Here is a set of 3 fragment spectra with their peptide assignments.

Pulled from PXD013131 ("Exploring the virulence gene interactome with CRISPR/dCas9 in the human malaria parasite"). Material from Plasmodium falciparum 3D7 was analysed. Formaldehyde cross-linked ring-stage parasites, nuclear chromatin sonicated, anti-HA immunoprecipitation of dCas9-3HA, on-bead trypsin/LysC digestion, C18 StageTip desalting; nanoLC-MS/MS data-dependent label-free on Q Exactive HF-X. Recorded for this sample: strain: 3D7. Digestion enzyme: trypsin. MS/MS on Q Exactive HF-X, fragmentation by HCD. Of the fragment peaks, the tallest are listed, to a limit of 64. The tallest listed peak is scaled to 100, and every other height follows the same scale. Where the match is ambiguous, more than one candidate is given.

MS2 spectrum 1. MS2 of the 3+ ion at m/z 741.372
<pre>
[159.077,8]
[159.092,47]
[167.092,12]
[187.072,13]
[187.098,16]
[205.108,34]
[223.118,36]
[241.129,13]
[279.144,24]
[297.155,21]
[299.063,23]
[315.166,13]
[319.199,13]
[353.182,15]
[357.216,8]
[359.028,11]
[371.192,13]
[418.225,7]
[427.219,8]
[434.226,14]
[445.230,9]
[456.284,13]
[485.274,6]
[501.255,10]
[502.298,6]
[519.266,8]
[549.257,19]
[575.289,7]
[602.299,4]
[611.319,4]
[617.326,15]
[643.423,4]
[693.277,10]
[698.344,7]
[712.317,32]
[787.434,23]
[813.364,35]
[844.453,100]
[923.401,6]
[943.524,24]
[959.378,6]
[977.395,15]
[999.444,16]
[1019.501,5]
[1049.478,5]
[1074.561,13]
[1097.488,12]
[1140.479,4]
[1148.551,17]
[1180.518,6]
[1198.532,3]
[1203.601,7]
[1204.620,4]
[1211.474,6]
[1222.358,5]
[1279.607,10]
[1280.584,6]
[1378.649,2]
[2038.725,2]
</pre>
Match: VEKVPDSTYEMVGGLDQQVK (strong, 90%)
Peak annotations:
mz,ion
357.216,b3
456.284,b4
485.274,y4-NH3
501.255,b9-H2O²⁺
502.298,y4
602.299,y11²⁺
617.326,y5
693.277,internal PDSTYE
787.434,y7
844.453,y8
943.524,y9
1019.501,b9
1074.561,y10
1148.551,b10
1203.601,y11
1279.607,b11
1378.649,b12

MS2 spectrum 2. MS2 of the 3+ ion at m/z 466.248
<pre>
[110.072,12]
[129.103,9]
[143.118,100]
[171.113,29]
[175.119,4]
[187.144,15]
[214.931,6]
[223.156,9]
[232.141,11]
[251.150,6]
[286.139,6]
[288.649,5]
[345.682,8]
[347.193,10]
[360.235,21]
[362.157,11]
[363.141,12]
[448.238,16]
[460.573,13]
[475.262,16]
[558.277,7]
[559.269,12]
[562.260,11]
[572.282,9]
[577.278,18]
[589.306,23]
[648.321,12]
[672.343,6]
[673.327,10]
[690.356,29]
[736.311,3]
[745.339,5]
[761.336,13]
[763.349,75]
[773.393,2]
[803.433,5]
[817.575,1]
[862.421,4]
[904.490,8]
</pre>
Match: QNHITITNDKGR (very strong, 99%)
Peak annotations:
mz,ion
110.072,imm. H
175.119,y1
232.141,y2
288.649,b5-H2O²⁺
345.682,y6²⁺
360.235,y3
362.157,b3-H2O
363.141,b3-NH3
460.573,prec-NH3³⁺
475.262,y4
572.282,y5-NH3
577.278,b5-NH3
589.306,y5
672.343,y6-H2O
673.327,y6-NH3
690.356,y6
803.433,y7
904.490,y8
Looks chimeric with: AVDAETAEK, charge 2, m/z 467.23; its peaks: b2 171.113, b3 286.139, y3 347.193, y4 448.238, y6 648.321, y7 763.349, y8 862.421

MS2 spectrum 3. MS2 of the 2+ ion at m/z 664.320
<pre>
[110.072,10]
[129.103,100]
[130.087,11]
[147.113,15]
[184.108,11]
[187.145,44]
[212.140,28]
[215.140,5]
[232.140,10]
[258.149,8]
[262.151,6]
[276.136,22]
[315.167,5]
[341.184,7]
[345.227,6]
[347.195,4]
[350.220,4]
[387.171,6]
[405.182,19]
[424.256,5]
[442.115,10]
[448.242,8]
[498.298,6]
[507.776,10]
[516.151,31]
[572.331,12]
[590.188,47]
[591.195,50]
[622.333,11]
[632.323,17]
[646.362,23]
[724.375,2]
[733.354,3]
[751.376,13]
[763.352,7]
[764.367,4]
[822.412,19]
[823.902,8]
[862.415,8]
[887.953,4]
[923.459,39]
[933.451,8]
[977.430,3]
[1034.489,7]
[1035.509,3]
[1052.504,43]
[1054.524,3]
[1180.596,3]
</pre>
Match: M[Oxidation]KETAENYLGR (very strong, 99%)
Peak annotations:
mz,ion
212.140,b2-CH4SO
232.140,y2
276.136,b2
341.184,b3-CH4SO
345.227,y3
387.171,b3-H2O
405.182,b3
622.333,y5
632.323,prec-CH4SO²⁺
751.376,y6
822.412,y7
923.459,y8
1034.489,y9-H2O
1052.504,y9
1180.596,y10